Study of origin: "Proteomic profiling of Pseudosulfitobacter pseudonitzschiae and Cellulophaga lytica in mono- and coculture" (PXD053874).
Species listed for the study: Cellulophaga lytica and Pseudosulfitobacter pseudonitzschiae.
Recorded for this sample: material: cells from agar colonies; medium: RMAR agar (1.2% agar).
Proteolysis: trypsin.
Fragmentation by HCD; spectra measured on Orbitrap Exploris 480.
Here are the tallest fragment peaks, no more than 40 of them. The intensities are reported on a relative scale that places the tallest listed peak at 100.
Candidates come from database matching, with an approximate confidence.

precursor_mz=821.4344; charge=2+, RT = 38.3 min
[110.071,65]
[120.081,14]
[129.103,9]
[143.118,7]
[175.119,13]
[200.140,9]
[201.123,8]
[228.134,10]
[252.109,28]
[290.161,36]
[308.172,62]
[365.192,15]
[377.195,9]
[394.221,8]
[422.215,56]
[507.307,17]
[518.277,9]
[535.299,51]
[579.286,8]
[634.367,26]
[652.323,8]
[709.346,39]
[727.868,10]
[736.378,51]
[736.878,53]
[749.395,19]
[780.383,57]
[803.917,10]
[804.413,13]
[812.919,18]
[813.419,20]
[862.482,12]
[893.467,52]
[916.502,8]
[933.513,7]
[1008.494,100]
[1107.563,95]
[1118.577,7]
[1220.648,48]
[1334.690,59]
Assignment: GIHNLVDIAGGFAAMR (high, 99%)
Modifications: none; Monoisotopic mass: 1640.8457 Da; Precursor error: +5.2 ppm; Intensity explained: 94%; Source protein: Beta-lactamase domain protein (Celly_2208, F0RFQ4); Residues: 439-454; Neutral mass: 1640.854 Da
Peak assignments: 1008.494: y10, 1107.563: y11, 110.071: H immonium, 308.172: b3, 1334.690: y13, 780.383: y8, 422.215: b4, 736.878: y14++ 13C, 893.467: y9, 535.299: b5, 736.378: y14++, 1220.648: y12, 709.346: y7, 290.161: b3-H2O, 252.109: HN internal, 634.367: b6, 813.419: p-NH3++ 13C, 749.395: b7, 812.919: p-NH3++, 507.307: a5, 365.192: IHN internal, 120.081: F immonium, 175.119: y1, 862.482: b8, 727.868: y14-NH3++, 228.134: NL internal, 377.195: y3, 518.277: b5-NH3, 200.140: NL-CO internal, 394.221: a4, 652.323: y6, 143.118: a2, 933.513: b9